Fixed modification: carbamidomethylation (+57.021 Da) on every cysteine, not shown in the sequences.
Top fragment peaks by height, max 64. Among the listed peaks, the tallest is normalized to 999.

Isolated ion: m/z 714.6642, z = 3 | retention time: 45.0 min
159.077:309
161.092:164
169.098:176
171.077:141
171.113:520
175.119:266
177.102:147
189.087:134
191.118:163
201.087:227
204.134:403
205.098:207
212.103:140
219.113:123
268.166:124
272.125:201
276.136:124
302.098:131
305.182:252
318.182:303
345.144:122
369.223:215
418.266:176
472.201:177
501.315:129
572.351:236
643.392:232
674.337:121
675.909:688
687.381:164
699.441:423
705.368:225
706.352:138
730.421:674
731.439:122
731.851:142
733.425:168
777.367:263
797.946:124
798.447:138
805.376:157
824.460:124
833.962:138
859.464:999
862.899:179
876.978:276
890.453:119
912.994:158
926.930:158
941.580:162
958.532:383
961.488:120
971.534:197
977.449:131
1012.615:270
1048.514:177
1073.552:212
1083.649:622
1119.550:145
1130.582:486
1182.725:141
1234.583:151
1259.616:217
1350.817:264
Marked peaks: 204.134 [y(2)+ +GK], 777.367 [y(7)+], 890.453 [y(8)+ +I], 961.488 [y(9)+ +A], 1048.514 [y(10)+ +S], 1119.550 [y(11)+ +A], 1234.583 [y(12)+ +D], 674.337 [y(13)++ +L], 731.851 [y(14)++ +D], 862.899 [y(16)++ +DF], 926.930 [y(18)++ +GA], 977.449 [y(19)++ +T], 189.087 [b(2)+ +ST], 171.077 [b(2)-H2O+], 272.125 [b(3)-H2O+], 161.092 [a(2)+]
Proposed sequence: STTGADFDLDASAIACRADGK (secure, 99%)
Intensity explained: 18%
Cleavages seen: 12 of 20
Protein match: Tellurium resistance protein terE (terE, Q0RDE6)
Position in protein: 33-53
Taxon: Frankia alni
Looks chimeric with: IGFASAEDPAVAANKPAILTGK (3+), giving 171.113 [b(2)+], 305.182 [y(3)+], 318.182 [b(3)+], 418.266 [y(4)+], 699.441 [y(7)+], 941.580 [y(9)+], 1012.615 [y(10)+], 1083.649 [y(11)+], 1182.725 [y(12)+], 1350.817 [y(14)+]

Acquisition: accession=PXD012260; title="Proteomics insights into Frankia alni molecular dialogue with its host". In terms of species, the sample is from Frankia alni ACN14a. The sample: strain: ACN14a. The proteins had been digested by trypsin. Instrument used: Q Exactive.